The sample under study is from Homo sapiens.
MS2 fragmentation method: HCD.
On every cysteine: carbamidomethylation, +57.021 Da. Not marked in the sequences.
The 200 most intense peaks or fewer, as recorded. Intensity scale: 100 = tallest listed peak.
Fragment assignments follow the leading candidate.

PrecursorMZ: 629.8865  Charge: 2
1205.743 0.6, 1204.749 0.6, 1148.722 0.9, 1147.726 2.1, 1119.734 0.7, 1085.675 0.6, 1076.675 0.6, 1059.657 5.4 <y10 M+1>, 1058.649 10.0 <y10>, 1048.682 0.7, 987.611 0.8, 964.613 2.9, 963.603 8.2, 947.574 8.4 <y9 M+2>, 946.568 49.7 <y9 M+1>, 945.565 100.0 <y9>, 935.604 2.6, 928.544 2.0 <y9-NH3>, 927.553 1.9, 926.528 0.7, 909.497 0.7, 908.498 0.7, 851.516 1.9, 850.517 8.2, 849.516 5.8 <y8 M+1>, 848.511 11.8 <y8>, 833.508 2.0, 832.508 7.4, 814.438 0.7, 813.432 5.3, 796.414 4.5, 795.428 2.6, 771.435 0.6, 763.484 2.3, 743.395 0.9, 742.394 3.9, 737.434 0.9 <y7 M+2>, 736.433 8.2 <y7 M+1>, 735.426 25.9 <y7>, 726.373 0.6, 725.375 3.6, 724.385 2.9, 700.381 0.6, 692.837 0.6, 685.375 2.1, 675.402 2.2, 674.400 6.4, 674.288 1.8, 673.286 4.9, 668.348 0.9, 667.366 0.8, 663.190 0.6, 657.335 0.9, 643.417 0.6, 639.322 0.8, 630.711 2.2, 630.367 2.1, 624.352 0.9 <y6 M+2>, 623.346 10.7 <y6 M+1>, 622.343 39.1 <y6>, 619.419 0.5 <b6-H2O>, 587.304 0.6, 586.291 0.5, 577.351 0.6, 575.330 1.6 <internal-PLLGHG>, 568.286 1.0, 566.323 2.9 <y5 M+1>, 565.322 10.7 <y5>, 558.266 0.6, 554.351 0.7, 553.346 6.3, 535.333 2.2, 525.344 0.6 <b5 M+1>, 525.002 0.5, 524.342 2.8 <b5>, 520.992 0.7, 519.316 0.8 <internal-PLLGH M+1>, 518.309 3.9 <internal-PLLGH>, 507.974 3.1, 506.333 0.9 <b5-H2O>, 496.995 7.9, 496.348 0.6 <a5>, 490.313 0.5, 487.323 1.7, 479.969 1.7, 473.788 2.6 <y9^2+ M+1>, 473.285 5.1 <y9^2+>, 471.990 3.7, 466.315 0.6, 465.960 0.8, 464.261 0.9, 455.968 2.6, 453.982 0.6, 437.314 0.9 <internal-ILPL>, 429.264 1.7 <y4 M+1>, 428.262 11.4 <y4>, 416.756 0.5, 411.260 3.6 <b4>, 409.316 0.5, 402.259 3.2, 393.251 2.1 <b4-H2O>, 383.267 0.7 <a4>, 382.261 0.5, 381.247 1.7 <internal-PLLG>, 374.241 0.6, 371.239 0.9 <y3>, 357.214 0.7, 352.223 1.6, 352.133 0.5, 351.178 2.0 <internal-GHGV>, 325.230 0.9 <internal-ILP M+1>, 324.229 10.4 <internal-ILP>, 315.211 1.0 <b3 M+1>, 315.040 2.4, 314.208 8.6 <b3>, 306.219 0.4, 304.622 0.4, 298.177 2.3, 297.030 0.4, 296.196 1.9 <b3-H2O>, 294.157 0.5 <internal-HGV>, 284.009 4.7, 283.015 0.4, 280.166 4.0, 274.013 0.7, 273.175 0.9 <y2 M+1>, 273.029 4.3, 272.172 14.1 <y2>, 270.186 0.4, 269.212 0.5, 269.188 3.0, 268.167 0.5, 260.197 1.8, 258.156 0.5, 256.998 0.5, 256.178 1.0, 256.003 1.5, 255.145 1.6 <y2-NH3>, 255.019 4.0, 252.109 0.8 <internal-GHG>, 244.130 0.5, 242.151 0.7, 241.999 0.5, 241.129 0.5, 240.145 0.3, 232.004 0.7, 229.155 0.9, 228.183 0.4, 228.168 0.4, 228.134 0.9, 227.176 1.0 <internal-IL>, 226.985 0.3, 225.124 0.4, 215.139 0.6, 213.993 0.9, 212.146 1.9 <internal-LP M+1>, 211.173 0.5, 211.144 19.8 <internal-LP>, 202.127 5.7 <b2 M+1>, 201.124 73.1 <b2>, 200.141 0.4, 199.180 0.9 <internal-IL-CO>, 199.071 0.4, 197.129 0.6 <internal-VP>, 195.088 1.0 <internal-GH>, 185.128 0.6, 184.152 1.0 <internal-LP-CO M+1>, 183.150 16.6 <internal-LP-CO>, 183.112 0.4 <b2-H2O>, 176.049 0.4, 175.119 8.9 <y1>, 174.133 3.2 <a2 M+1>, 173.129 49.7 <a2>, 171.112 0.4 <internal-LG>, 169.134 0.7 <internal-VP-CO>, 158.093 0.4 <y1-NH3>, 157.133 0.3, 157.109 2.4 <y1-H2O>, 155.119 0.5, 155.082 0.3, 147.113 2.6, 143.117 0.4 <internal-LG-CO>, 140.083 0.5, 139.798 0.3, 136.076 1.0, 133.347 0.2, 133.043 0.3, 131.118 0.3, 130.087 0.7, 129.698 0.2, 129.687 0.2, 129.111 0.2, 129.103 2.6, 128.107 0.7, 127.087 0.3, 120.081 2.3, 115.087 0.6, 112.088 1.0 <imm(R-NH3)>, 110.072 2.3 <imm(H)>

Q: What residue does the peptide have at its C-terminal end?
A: Arginine (R)

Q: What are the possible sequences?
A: SILPLLGHGVPR - very strong, 99%

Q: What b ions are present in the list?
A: b2, b3, b4 and b5.

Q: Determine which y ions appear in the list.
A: y1, y2, y3, y4, y5, y6, y7, y8, y9 and y10.

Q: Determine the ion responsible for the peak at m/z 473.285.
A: The peak at m/z 473.285 comes from y9^2+, that is, the last 9 residues (PLLGHGVPR), charge 2+.

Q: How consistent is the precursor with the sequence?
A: Error +2.1 ppm vs. calculated m/z 629.8851.